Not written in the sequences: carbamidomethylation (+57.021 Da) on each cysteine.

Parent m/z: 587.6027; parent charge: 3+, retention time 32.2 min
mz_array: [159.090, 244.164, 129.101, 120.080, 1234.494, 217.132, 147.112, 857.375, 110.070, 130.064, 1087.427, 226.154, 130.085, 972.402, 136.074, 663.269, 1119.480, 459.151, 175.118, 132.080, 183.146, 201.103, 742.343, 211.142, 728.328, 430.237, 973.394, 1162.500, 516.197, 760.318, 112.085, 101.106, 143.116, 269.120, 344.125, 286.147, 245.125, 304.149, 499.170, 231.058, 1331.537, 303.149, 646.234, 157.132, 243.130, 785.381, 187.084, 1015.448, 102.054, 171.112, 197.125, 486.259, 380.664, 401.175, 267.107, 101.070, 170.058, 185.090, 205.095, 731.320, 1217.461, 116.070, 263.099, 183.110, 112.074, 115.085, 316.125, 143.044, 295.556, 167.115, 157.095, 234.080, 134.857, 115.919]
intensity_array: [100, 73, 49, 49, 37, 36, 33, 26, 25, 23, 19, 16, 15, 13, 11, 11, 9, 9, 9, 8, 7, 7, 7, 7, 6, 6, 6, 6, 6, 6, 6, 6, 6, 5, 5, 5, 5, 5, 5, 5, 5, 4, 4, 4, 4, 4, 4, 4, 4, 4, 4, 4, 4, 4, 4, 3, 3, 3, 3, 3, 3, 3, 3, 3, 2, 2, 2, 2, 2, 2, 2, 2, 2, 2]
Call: PFDDERIPMDDWPK
Certainty: favoured, 65%
Peak assignments: 101.106 [K immonium] | 102.054 [E immonium] | 112.085 [R-NH3 immonium] | 120.080 [F immonium] | 129.101 [y1-H2O] | 130.085 [y1-NH3] | 147.112 [y1] | 159.090 [W immonium] | 183.146 [internal IP-CO] | 211.142 [internal IP] | 217.132 [a2] | 226.154 [y2-H2O] | 231.058 [internal DD] | 244.164 [y2] | 245.125 [b2] | 263.099 [internal FD] | 286.147 [internal ER] | 344.125 [internal PMD] | 380.664 [b6^2] | 401.175 [internal DER] | 430.237 [y3] | 459.151 [internal PMDD] | 516.197 [internal DDER] | 760.318 [b6] | 1331.537 [b11]

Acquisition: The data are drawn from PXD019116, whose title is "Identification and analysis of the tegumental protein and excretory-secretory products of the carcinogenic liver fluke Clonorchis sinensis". Species in the dataset: Rattus norvegicus and Clonorchis sinensis. Proteins in urea lysis buffer were acetone precipitated, reduced, alkylated and trypsin digested, then desalted on Strata X SPE. NanoLC (EASY-nLC 1000, C18) coupled to an LTQ Orbitrap Elite, data-dependent top-20 HCD. Cleavage enzyme: trypsin. Note that the instrument was LTQ Orbitrap Elite.